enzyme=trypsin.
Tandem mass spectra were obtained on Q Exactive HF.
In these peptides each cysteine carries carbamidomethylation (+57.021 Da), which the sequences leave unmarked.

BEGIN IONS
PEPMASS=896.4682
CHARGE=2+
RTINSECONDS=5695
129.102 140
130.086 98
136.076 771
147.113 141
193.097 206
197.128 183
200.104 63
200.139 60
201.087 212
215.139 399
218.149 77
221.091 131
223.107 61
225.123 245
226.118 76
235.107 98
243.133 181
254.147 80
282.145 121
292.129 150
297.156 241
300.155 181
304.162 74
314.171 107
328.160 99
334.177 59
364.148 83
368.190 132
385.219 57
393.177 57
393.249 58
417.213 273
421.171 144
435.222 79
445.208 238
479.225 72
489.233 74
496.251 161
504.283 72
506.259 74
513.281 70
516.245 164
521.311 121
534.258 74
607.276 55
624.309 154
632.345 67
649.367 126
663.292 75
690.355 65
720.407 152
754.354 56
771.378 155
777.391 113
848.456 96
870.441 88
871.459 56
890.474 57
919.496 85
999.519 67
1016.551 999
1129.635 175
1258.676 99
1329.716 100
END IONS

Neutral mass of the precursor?
Taking the proton mass 1.00728 off the m/z and then multiplying by 2 gives 1790.922 Da.

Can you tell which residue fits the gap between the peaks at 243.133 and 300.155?
The distance between the peaks is 57.022, which fits the residue mass of glycine (G), 57.021.

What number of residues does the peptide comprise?
16 residues long.

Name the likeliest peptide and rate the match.
EIGYAELPAQAQQFVK, probability 0.99

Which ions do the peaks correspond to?
129.102: y1-H2O, 130.086: y1-NH3, 136.076: imm. Y, 147.113: y1, 193.097: int GY-CO, 200.104: int AQ, 201.087: int AE, 215.139: a2, 221.091: int GY, 225.123: b2-H2O, 235.107: int YA, 243.133: b2, 282.145: b3-H2O, 292.129: int GYA, 297.156: int PAQ, 300.155: b3, 314.171: int AEL, 328.160: int QAQ, 334.177: int IGY, 364.148: int YAE, 368.190: int PAQA, 393.249: y3, 421.171: int GYAE, 445.208: b4-H2O, 496.251: int PAQAQ, 504.283: y4-NH3, 506.259: a5, 516.245: b5-H2O, 521.311: y4, 534.258: b5, 624.309: int PAQAQQ, 632.345: y5-NH3, 649.367: y5, 663.292: b6, 720.407: y6, 848.456: y7, 919.496: y8, 999.519: y9-NH3, 1016.551: y9, 1129.635: y10, 1258.676: y11, 1329.716: y12

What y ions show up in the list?
y1, y3, y4, y5, y6, y7, y8, y9, y10, y11 and y12.

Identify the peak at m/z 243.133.
At m/z 243.133 the ion is b2, which denotes the first 2 residues (EI), charge 1+.